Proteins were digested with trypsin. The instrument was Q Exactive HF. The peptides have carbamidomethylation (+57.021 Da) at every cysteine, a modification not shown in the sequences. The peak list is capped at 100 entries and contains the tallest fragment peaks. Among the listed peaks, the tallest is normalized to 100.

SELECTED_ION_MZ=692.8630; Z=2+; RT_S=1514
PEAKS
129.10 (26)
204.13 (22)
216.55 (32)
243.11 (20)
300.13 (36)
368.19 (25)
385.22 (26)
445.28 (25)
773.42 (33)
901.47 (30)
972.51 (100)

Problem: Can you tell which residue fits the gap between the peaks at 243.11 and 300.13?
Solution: Observed 57.02, residue mass 57.02, matched to glycine (G).

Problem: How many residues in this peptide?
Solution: 14 residues long.

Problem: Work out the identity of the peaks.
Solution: 204.13 is y2+; 445.28 is y4+; 773.42 is y7+; 901.47 is y8+; 972.51 is y9+; 243.11 is b3+; 300.13 is b4+; 129.10 is y1-H2O+

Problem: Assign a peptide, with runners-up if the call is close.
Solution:
1) GGQGIAQAEQLQGK, 0.99

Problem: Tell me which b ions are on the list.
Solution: b3 and b4.

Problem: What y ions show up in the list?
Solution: y2, y4, y7, y8 and y9.